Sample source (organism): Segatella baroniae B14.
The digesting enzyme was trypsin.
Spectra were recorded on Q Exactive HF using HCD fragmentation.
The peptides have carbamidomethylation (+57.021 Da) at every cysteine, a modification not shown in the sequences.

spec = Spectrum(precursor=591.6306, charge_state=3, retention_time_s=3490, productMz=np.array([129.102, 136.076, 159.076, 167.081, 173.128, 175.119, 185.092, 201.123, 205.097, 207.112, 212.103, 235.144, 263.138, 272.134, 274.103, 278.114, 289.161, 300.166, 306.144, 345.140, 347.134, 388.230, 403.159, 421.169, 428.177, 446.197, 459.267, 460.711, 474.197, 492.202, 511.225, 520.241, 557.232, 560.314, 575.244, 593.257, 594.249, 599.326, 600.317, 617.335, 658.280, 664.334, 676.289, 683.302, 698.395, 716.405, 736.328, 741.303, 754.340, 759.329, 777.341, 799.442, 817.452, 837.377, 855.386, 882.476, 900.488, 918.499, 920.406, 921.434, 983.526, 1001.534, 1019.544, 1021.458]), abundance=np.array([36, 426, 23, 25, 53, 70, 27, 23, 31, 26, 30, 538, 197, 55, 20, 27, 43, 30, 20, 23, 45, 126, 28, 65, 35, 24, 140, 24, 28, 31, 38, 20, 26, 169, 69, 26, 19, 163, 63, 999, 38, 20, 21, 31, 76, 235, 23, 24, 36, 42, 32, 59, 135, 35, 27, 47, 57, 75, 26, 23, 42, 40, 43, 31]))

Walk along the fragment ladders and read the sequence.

The neutral mass of the precursor (m/z 591.6306, 3+) is 1771.870 Da.

The y-ion series, read from the C-terminus, with a start of 19.018 (water plus a proton):
y1 175.119: +156.101 = R
y2 289.161: +114.042 = N
y3 388.230: +99.069 = V
y4 459.267: +71.037 = A
y5 560.314: +101.047 = T
y6 617.335: +57.021 = G
y7 716.405: +99.070 = V
y8 817.452: +101.047 = T
y9 918.499: +101.047 = T
y10 1019.544: +101.045 = T
From the last y ion to the intact peptide (MH+): 753.33 = a stretch that the mass alone does not identify

From a start of one proton (1.007), the b ions read from the N-terminal end:
b2 263.138: +262.131 = a gap (could be V + Y, in either order)
b 683.302: +420.164 = a stretch that the mass alone does not identify
b 754.340: +71.038 = A
b 855.386: +101.046 = T

The steps fix <262.131><420.164>ATTTVGTAVNR, where a mass stands for residues that they leave open.

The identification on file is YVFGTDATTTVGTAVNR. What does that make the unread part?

YV weighs 262.132, for the gap of 262.131.
FGTD weighs 420.164, for the gap of 420.164.
The whole peptide comes to 1771.874 Da, against 1771.870 measured.

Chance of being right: 99%
Ion assignments: 136.076 immonium Y; 159.076 int(GT); 173.128 int(TV-CO); 175.119 y1; 201.123 int(TV); 205.097 int(FG); 235.144 a2; 263.138 b2; 272.134 y2-NH3; 274.103 int(GTD); 289.161 y2; 300.166 y6-H2O 2+; 306.144 int(FGT); 345.140 int(GTDA); 388.230 y3; 421.169 int(FGTD); 459.267 y4; 560.314 y5; 599.326 y6-H2O; 617.335 y6; 683.302 b6; 698.395 y7-H2O; 716.405 y7; 736.328 b7-H2O; 754.340 b7; 799.442 y8-H2O; 817.452 y8; 837.377 b8-H2O; 855.386 b8; 900.488 y9-H2O; 918.499 y9; 1001.534 y10-H2O; 1019.544 y10